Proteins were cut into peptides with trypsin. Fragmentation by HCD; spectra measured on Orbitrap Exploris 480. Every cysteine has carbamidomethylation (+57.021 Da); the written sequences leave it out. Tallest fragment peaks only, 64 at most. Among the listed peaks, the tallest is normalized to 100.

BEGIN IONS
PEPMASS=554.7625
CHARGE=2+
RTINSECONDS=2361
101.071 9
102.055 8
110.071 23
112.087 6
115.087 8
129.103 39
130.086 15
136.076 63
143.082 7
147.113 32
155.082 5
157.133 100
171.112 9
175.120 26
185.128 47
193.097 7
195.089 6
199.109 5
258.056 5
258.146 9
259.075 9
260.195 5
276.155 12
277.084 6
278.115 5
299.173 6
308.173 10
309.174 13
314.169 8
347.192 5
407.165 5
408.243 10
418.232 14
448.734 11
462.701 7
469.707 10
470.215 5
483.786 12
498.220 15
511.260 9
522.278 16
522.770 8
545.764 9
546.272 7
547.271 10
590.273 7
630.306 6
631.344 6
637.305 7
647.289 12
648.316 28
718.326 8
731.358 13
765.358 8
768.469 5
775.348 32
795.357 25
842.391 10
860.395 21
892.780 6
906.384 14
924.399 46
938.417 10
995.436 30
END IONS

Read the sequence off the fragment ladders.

The precursor m/z of 554.7625 at charge 2+ translates to a neutral mass of 1107.510 Da.

y ladder from the C-terminus, baseline water + proton = 19.018:
y1 147.113: +128.095 = K
y2 276.155: +129.042 = E
y3 347.192: +71.037 = A
y4 418.232: +71.040 = A
y5 547.271: +129.039 = E
y6 648.316: +101.045 = T
y7 795.357: +147.041 = M(+15.99)
y8 924.399: +129.042 = E
Between the last y ion and the whole peptide (MH+): 184.12 = a mass that would fit A + L/I

b series, N-terminal residue first, counted from a proton (1.007):
b2 185.128: +184.121 = a mass that would fit A + L/I
b3 314.169: +129.041 = E

Result: (184.121 Da)EM[+15.9949]TEAAEK, incomplete where a mass is shown.

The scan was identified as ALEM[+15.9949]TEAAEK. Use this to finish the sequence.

184.121: AL, 184.121 by calculation
Calculated mass 1107.512 Da; observed 1107.510 Da.

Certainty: confident
Fragment matches: {"imm. E": 102.055, "int. AA-CO": 115.087, "y1-H2O": 129.103, "y1-NH3": 130.086, "int. AA": 143.082, "y1": 147.113, "a2": 157.133, "b2": 185.128, "y2-H2O": 258.146, "int. EM[+15.9949]-H2O": 259.075, "y2": 276.155, "int. EM[+15.9949]": 277.084, "b3": 314.169, "y3": 347.192, "y4": 418.232, "y8++": 462.701, "precursor-H2O++": 545.764, "y5": 547.271, "y6-H2O": 630.306, "y6": 648.316, "y7-CH4SO": 731.358, "y7": 795.357, "y8-CH4SO": 860.395, "y8-H2O": 906.384, "y8": 924.399}